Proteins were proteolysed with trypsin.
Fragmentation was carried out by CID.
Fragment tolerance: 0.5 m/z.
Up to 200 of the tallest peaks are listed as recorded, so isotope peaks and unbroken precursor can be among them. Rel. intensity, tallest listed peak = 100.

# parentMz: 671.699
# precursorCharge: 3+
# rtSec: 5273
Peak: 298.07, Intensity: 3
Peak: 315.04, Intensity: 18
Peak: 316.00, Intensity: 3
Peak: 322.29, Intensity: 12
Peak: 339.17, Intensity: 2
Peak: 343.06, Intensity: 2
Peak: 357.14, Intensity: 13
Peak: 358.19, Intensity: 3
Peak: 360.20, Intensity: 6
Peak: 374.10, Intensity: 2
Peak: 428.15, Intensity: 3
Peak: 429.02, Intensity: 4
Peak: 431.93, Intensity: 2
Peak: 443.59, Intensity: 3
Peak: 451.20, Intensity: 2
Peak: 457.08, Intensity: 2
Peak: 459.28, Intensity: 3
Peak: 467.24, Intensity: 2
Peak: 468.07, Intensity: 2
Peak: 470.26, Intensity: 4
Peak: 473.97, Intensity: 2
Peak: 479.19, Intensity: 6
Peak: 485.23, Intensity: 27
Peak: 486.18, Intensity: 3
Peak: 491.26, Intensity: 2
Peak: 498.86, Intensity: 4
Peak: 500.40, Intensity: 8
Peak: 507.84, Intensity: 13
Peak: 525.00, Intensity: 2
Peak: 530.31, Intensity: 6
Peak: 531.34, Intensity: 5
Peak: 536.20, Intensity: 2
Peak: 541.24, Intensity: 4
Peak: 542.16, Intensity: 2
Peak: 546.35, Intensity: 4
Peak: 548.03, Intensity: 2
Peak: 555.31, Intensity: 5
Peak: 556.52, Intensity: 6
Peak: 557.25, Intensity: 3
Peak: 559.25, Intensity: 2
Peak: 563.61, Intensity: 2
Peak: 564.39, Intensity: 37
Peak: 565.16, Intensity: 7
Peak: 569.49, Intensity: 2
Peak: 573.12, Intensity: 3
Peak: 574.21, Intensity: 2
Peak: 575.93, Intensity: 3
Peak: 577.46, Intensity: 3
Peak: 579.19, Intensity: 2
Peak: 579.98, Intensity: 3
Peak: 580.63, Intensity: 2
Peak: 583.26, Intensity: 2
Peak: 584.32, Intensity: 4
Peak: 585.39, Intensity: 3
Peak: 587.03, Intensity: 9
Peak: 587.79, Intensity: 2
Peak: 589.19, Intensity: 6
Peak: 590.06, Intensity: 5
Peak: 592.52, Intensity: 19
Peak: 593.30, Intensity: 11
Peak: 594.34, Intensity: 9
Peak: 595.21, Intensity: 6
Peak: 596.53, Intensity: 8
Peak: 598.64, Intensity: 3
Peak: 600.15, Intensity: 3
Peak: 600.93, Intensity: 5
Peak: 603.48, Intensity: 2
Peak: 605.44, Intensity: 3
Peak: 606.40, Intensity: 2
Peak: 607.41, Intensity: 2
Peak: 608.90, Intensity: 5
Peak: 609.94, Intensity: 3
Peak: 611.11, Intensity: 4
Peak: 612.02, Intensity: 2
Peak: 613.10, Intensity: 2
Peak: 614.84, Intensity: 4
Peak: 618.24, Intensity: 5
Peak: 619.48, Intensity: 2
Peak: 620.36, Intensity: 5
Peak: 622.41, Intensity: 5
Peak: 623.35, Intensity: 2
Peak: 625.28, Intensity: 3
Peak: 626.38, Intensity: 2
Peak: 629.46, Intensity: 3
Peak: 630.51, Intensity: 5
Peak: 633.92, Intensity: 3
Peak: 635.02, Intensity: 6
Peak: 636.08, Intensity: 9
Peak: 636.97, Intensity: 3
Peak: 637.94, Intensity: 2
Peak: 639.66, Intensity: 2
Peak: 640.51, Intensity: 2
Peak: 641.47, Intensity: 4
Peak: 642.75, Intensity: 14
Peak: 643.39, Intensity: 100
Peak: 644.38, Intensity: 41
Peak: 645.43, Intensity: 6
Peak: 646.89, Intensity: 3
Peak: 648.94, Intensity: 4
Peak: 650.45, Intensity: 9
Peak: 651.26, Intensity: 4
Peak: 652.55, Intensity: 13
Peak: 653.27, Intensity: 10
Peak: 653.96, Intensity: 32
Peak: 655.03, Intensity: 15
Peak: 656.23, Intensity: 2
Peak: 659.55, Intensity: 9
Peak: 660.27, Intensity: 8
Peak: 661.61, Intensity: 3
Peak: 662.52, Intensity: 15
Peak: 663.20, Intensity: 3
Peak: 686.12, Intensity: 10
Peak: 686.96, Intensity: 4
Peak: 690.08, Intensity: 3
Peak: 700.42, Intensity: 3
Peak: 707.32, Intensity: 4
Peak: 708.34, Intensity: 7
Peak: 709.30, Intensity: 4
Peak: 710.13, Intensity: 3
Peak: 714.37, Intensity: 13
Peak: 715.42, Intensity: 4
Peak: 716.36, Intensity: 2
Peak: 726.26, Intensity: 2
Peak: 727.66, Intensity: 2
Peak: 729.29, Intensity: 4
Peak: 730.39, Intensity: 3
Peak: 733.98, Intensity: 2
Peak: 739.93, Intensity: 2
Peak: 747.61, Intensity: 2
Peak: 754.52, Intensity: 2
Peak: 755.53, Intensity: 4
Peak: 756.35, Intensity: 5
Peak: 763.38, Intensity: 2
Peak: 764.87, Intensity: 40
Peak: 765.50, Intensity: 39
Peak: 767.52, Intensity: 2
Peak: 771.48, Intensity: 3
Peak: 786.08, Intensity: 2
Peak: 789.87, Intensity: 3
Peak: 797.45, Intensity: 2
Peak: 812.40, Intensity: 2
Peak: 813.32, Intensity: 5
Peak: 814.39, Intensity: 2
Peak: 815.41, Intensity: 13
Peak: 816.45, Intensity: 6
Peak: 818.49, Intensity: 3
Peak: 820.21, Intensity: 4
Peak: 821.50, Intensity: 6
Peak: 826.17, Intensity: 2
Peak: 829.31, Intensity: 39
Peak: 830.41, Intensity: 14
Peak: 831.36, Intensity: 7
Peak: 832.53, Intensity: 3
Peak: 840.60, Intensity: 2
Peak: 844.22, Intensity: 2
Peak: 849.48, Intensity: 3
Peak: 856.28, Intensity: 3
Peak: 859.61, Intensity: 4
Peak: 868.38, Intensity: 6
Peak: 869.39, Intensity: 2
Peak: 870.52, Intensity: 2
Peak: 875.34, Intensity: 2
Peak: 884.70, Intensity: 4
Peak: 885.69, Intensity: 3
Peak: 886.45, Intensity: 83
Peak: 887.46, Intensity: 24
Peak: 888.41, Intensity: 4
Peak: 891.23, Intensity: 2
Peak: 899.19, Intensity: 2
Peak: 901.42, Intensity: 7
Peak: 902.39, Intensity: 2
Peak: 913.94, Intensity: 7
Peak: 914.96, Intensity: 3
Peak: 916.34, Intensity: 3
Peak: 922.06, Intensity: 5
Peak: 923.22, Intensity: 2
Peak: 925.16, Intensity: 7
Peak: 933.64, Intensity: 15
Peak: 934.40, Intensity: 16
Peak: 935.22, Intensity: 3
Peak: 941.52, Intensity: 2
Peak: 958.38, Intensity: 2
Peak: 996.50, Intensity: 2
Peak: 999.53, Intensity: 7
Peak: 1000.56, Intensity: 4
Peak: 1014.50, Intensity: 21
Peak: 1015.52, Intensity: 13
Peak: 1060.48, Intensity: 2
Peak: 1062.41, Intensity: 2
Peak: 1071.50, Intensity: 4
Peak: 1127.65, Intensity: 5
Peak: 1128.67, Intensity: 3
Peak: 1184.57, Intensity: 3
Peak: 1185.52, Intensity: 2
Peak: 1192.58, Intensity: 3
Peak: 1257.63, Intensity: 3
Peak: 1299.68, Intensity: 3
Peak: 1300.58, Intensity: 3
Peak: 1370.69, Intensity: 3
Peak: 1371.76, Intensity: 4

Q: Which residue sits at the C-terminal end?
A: Lysine [K].

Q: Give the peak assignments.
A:
m/z 360.20: y3 +NVK
m/z 459.28: y4 +V
m/z 546.35: y5 +S
m/z 643.39: y6 +P
m/z 322.29: y6++
m/z 714.37: y7 +A
m/z 886.45: y9 +GD
m/z 999.53: y10 +L
m/z 500.40: y10++
m/z 592.52: y12++ +AL
m/z 642.75: y13++ +T
m/z 764.87: y15++ +PF
m/z 357.14: b3 +GLW
m/z 485.23: b4 +Q
m/z 729.29: b6 +PF
m/z 901.42: b8 +TA
m/z 1014.50: b9 +L
m/z 507.84: b9++
m/z 1127.65: b10 +L
m/z 564.39: b10++
m/z 1184.57: b11 +G
m/z 1299.68: b12 +D
m/z 650.45: b12++
m/z 1370.69: b13 +A
m/z 686.12: b13++
m/z 934.40: b18++
m/z 829.31: y8 or y16++
m/z 358.19: b3 iso1
m/z 486.18: b4 iso1
m/z 644.38: y6 iso1
m/z 715.42: y7 iso1
m/z 887.46: y9 iso1
m/z 902.39: b8 iso1
m/z 1000.56: y10 iso1
m/z 1015.52: b9 iso1
m/z 1128.67: b10 iso1
m/z 1185.52: b11 iso1

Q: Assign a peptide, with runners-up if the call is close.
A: GLWQPFTALLGDAPSVNVK (prob. 99%)

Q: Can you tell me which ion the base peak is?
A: You are looking at y6 at m/z 643.39, which corresponds to the last 6 residues (PSVNVK), charge 1+.